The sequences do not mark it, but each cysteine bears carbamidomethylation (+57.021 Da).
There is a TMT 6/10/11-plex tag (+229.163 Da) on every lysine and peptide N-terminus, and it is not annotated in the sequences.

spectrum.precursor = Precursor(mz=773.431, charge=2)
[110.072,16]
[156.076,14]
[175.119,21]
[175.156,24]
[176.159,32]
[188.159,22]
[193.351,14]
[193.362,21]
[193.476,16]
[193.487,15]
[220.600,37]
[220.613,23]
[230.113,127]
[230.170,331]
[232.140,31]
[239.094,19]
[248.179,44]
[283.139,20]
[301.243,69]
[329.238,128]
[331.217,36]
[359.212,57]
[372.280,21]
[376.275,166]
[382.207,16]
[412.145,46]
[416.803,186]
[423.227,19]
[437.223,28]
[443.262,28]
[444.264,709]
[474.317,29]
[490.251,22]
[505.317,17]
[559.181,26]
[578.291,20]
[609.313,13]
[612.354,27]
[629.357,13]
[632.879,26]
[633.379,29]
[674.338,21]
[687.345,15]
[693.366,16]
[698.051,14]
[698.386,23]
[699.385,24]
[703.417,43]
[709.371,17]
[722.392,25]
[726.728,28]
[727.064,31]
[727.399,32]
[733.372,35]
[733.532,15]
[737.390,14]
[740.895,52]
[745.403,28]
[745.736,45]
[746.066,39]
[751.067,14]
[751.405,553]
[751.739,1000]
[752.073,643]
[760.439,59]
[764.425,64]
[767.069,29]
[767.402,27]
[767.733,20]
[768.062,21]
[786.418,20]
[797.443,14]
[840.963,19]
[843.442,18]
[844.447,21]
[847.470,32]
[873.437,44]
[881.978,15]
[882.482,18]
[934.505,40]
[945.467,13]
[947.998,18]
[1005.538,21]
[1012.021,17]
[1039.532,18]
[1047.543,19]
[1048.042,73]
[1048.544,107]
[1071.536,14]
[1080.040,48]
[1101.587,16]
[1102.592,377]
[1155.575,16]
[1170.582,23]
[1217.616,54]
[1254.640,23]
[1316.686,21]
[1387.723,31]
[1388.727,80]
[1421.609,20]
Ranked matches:
- VDPASSGPTEK, 0.99
Theoretical neutral mass: 1544.8452 Da; Share of listed intensity explained: 33%; Cleavages seen: 9 of 10; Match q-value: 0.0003; Order taken from the database: P8-T9
Peak identities: 444.264 is b2, 1102.592 is y9, 230.170 is whole tag, 376.275 is y1, 329.238 is b1, 301.243 is a1, 764.425 is parent-H2O^2, 760.439 is y5, 1217.616 is y10, 703.417 is y4, 934.505 is y7, 847.470 is y6, 612.354 is b4, 699.385 is b5, 1170.582 is b10, 1005.538 is y8, 786.418 is b6, 843.442 is b7, 505.317 is y2, 609.313 is y10^2

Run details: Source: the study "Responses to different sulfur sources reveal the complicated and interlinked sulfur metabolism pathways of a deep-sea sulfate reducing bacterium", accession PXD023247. The sample analysed here came from Oceanidesulfovibrio marinus. Experimental condition: run type: fraction series; strain: CS1; material: cells. Proteolysis: trypsin. The measurements used Q Exactive Plus as the mass spectrometer and HCD for fragmentation.